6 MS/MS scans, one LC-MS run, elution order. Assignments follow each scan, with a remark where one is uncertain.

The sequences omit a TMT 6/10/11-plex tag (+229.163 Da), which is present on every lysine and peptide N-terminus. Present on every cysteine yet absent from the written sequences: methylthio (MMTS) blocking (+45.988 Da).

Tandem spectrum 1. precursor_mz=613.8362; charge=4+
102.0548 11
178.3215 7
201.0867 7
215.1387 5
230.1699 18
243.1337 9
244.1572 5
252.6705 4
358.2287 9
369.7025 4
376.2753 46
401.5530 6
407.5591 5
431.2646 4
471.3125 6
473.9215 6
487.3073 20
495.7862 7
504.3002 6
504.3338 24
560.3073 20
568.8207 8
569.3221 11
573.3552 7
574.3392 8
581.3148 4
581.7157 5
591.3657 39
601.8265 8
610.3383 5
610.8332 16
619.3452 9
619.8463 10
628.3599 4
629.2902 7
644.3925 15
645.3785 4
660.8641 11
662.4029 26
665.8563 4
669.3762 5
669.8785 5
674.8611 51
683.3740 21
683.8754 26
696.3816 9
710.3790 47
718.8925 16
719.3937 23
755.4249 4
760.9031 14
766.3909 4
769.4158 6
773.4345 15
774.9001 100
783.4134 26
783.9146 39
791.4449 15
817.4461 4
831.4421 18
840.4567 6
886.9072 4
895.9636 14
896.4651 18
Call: no reliable match
Observed mass: 2451.316 Da

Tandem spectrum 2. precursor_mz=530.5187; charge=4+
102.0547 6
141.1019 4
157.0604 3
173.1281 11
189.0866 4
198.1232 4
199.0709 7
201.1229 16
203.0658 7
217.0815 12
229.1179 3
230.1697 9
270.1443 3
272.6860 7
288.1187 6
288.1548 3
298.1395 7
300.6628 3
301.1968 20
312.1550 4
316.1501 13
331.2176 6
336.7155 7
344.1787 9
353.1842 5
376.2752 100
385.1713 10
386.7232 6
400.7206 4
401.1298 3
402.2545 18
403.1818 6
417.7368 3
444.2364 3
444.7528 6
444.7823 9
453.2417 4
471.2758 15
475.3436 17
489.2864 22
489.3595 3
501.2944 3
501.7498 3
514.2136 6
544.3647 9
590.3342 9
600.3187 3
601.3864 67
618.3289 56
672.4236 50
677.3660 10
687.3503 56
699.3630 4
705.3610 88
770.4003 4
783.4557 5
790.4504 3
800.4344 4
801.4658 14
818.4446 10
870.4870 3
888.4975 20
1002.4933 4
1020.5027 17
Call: TASESISN[Deamidated]LSEAGS[Phospho]VK [0.90]
Precursor mass error: -2.0 ppm
Observed mass: 2118.046 Da
Order taken from the database: S7-N8, L9-E11, G13-S14
Interpreted peaks:
102.0547 6 imm E
141.1019 4 n/a
157.0604 3 n/a
173.1281 11 int(SI-28)
189.0866 4 int(SE-28)
198.1232 4 n/a
199.0709 7 int(SE-18)
201.1229 16 int(SI)
203.0658 7 int(SN[Deamidated])
217.0815 12 int(SE)
229.1179 3 int(N[Deamidated]L)
230.1697 9 tag ion
270.1443 3 int(SIS-18)
272.6860 7 y3-98^2
288.1187 6 int(ASE)
288.1548 3 int(SIS)
298.1395 7 int(ISN[Deamidated]-18)
300.6628 3 n/a
301.1968 20 y4-98^2
312.1550 4 n/a
316.1501 13 int(ISN[Deamidated])
331.2176 6 b1
336.7155 7 y5-98^2
344.1787 9 n/a
353.1842 5 n/a
376.2752 100 y1
385.1713 10 n/a
386.7232 6 n/a
400.7206 4 n/a
401.1298 3 n/a
402.2545 18 b2
403.1818 6 int(SISN[Deamidated])
417.7368 3 n/a
444.2364 3 n/a
444.7528 6 y7-98^2
444.7823 9 n/a
453.2417 4 n/a
471.2758 15 b3-18
475.3436 17 y2
489.2864 22 b3
489.3595 3 n/a
501.2944 3 y8-98^2
501.7498 3 n/a
514.2136 6 n/a
544.3647 9 y3-98
590.3342 9 a4
600.3187 3 b4-18
601.3864 67 y4-98
618.3289 56 b4
672.4236 50 y5-98
677.3660 10 a5
687.3503 56 b5-18
699.3630 4 y4
705.3610 88 b5
770.4003 4 y5
783.4557 5 n/a
790.4504 3 a6
800.4344 4 b6-18
801.4658 14 y6-98
818.4446 10 b6
870.4870 3 n/a
888.4975 20 y7-98
1002.4933 4 b8-18
1020.5027 17 b8

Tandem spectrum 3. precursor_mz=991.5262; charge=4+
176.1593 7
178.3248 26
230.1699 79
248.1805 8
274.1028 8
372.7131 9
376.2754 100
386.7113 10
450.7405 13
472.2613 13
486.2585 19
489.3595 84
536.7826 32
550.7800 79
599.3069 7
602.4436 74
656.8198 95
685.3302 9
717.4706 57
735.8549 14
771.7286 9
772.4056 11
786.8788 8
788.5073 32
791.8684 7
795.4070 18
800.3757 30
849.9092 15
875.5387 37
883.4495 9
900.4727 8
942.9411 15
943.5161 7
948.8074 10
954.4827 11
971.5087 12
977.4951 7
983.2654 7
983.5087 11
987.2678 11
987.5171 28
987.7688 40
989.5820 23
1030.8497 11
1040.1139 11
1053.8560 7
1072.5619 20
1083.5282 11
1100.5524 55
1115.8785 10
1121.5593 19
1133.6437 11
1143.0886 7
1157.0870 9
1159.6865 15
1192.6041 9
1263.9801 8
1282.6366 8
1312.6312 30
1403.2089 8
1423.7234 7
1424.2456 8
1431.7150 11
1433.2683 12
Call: none found
Observed mass: 3962.076 Da

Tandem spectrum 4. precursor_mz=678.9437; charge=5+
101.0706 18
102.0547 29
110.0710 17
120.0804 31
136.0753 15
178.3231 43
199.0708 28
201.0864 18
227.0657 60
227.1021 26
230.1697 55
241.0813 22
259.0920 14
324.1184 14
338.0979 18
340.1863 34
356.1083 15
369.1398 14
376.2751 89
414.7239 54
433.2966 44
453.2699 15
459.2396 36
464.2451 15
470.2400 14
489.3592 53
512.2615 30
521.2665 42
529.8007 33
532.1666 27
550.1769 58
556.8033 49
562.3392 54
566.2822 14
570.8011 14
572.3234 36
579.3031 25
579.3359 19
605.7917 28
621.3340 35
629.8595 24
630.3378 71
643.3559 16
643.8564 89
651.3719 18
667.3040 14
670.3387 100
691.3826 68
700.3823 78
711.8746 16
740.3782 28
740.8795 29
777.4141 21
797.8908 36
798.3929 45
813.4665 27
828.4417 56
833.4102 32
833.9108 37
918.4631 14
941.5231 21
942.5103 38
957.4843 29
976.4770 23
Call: NDLQLQ[Deamidated]VQAEADGLADAEERCDQLIK [0.25]; else NDLQLQVQ[Deamidated]AEADGLADAEERCDQLIK [0.10]
The peaks do not settle the modification site.
Observed mass: 3389.682 Da
Interpreted peaks (best match):
101.0706 18 imm Q
102.0547 29 imm E
110.0710 17 n/a
120.0804 31 n/a
136.0753 15 n/a
178.3231 43 n/a
199.0708 28 n/a
201.0864 18 n/a
227.0657 60 n/a
227.1021 26 n/a
230.1697 55 tag ion
241.0813 22 n/a
259.0920 14 n/a
324.1184 14 n/a
338.0979 18 n/a
340.1863 34 n/a
356.1083 15 n/a
369.1398 14 n/a
376.2751 89 y1
414.7239 54 n/a
433.2966 44 n/a
453.2699 15 n/a
459.2396 36 b2
464.2451 15 n/a
470.2400 14 y9^3
489.3592 53 y2
512.2615 30 n/a
521.2665 42 n/a
529.8007 33 n/a
532.1666 27 n/a
550.1769 58 int(ERCD)
556.8033 49 n/a
562.3392 54 n/a
566.2822 14 n/a
570.8011 14 n/a
572.3234 36 b3
579.3031 25 n/a
579.3359 19 n/a
605.7917 28 n/a
621.3340 35 n/a
629.8595 24 n/a
630.3378 71 n/a
643.3559 16 n/a
643.8564 89 n/a
651.3719 18 n/a
667.3040 14 n/a
670.3387 100 n/a
691.3826 68 n/a
700.3823 78 b4
711.8746 16 n/a
740.3782 28 y10^2
740.8795 29 y10^2 iso1
777.4141 21 n/a
797.8908 36 y11^2
798.3929 45 y11^2 iso1
813.4665 27 b5
828.4417 56 n/a
833.4102 32 y12^2
833.9108 37 y12^2 iso1
918.4631 14 y14^2
941.5231 21 n/a
942.5103 38 b6
957.4843 29 n/a
976.4770 23 n/a

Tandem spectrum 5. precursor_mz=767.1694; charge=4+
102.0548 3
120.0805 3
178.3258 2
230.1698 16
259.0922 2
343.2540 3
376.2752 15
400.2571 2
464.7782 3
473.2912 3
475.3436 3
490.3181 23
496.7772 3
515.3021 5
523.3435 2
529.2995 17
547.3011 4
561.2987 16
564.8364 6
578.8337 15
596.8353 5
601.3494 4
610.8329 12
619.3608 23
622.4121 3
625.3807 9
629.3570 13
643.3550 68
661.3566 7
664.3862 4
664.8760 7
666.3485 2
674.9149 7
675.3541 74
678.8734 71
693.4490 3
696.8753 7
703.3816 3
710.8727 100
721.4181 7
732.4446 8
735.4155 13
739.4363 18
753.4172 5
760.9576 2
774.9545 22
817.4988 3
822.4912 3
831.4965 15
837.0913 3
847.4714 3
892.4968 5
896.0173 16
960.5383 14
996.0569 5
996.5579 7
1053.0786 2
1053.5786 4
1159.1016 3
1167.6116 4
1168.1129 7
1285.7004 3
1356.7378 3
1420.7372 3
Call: LASYLDKVQ[Deamidated]ALEEANNDLENK [0.99]
Precursor mass error: -1.7 ppm
Observed mass: 3064.648 Da
Order taken from the database: A2-Y4, L5-D6
Interpreted peaks:
102.0548 3 imm E
120.0805 3 n/a
178.3258 2 n/a
230.1698 16 tag ion
259.0922 2 n/a
343.2540 3 b1
376.2752 15 y1
400.2571 2 n/a
464.7782 3 n/a
473.2912 3 y2-17
475.3436 3 n/a
490.3181 23 y2
496.7772 3 n/a
515.3021 5 n/a
523.3435 2 n/a
529.2995 17 n/a
547.3011 4 n/a
561.2987 16 n/a
564.8364 6 n/a
578.8337 15 n/a
596.8353 5 n/a
601.3494 4 y3-18
610.8329 12 n/a
619.3608 23 y3
622.4121 3 n/a
625.3807 9 b7^2
629.3570 13 n/a
643.3550 68 n/a
661.3566 7 n/a
664.3862 4 b4
664.8760 7 n/a
666.3485 2 n/a
674.9149 7 b8^2
675.3541 74 n/a
678.8734 71 n/a
693.4490 3 n/a
696.8753 7 n/a
703.3816 3 n/a
710.8727 100 n/a
721.4181 7 n/a
732.4446 8 y4
735.4155 13 n/a
739.4363 18 b9^2
753.4172 5 n/a
760.9576 2 n/a
774.9545 22 b10^2
817.4988 3 n/a
822.4912 3 b11-18^2
831.4965 15 b11^2
837.0913 3 n/a
847.4714 3 y5
892.4968 5 b6
896.0173 16 b12^2
960.5383 14 b13^2
996.0569 5 b14^2
996.5579 7 b14^2 iso1
1053.0786 2 b15^2
1053.5786 4 b15^2 iso1
1159.1016 3 b17-17^2
1167.6116 4 b17^2
1168.1129 7 b17^2 iso1
1285.7004 3 n/a
1356.7378 3 n/a
1420.7372 3 n/a

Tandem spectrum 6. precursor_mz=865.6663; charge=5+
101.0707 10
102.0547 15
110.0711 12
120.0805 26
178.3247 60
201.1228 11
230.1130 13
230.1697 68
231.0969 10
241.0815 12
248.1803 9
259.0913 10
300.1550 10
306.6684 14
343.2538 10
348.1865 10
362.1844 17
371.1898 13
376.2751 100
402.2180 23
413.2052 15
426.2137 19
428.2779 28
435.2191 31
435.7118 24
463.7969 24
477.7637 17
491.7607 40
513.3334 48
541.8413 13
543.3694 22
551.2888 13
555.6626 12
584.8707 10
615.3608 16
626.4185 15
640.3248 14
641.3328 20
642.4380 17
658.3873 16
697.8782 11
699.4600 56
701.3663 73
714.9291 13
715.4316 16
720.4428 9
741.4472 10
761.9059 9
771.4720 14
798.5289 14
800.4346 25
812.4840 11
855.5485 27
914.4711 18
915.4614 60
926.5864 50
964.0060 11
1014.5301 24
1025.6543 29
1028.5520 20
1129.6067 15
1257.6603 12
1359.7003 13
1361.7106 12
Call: ITVVGVGAVGMACAISILMKDLADELALVDVMEDK at M+1 [0.90]
Observed mass: 4323.295 Da (M+1 peak)
Order taken from the database: T2-V3, G10-D34
Interpreted peaks:
101.0707 10 n/a
102.0547 15 imm E
110.0711 12 n/a
120.0805 26 n/a
178.3247 60 n/a
201.1228 11 n/a
230.1130 13 n/a
230.1697 68 tag ion
231.0969 10 n/a
241.0815 12 n/a
248.1803 9 n/a
259.0913 10 n/a
300.1550 10 int(DLA)
306.6684 14 n/a
343.2538 10 b1
348.1865 10 n/a
362.1844 17 n/a
371.1898 13 n/a
376.2751 100 y1
402.2180 23 n/a
413.2052 15 n/a
426.2137 19 n/a
428.2779 28 n/a
435.2191 31 n/a
435.7118 24 n/a
463.7969 24 n/a
477.7637 17 n/a
491.7607 40 n/a
513.3334 48 n/a
541.8413 13 n/a
543.3694 22 b3
551.2888 13 n/a
555.6626 12 n/a
584.8707 10 n/a
615.3608 16 n/a
626.4185 15 n/a
640.3248 14 n/a
641.3328 20 n/a
642.4380 17 b4
658.3873 16 n/a
697.8782 11 n/a
699.4600 56 b5
701.3663 73 n/a
714.9291 13 n/a
715.4316 16 n/a
720.4428 9 n/a
741.4472 10 n/a
761.9059 9 n/a
771.4720 14 n/a
798.5289 14 b6
800.4346 25 n/a
812.4840 11 n/a
855.5485 27 b7
914.4711 18 n/a
915.4614 60 n/a
926.5864 50 b8
964.0060 11 n/a
1014.5301 24 n/a
1025.6543 29 b9
1028.5520 20 n/a
1129.6067 15 n/a
1257.6603 12 n/a
1359.7003 13 n/a
1361.7106 12 n/a

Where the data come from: The analysed material came from Mus musculus. Sample conditions: strain: C57BL/6J; material: quadriceps muscle; extract: TiO2 phosphopeptide enrichment (acetyl-lysine flow-through); sex: female; mixed groups: young, aged, aged + Corylin, pooled reference. The digesting enzyme was trypsin. Which instrument? Orbitrap Fusion Lumos.